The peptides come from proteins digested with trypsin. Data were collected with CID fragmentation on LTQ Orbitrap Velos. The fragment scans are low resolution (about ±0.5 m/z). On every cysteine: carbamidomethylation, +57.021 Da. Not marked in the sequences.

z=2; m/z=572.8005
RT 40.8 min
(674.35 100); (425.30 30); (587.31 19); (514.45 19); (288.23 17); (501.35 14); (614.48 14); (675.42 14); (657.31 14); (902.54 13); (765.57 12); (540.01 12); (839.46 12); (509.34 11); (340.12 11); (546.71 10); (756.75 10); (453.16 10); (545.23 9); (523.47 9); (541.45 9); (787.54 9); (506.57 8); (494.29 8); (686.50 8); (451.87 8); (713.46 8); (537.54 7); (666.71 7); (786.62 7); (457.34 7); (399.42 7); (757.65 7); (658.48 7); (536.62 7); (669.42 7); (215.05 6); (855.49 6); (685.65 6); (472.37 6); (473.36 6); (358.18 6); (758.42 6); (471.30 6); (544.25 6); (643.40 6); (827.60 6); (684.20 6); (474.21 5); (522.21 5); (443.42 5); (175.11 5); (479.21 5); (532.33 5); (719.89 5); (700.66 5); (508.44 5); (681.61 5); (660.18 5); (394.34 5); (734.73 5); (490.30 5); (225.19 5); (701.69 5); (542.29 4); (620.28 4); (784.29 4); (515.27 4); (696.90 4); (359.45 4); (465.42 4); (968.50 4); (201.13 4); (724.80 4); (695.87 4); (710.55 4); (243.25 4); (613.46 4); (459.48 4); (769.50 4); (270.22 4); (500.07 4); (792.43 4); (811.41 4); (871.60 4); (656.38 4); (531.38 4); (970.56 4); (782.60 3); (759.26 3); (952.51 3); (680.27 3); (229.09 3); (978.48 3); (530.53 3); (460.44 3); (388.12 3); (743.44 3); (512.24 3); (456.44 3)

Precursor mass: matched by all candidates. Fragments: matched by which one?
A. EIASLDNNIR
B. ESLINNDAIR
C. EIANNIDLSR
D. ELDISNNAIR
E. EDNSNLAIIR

The answer is D. Matched b and y ion counts: 9 for A, 8 for B, 9 for C, 16 for D and 7 for E.

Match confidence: 99%
Identified fragments:
ion	m/z
y1	175.11
b2-H2O	225.19
b2	243.25
y2-H2O	270.22
y2	288.23
b3-H2O	340.12
b3	358.18
b4-H2O	453.16
b4	471.30
y5	587.31
y6-H2O	656.38
y6-NH3	657.31
y6-NH3 isotope	658.48
y6	674.35
y6 isotope	675.42
y7	787.54
b8-H2O	839.46
y8	902.54
b9-H2O	952.51
b9	970.56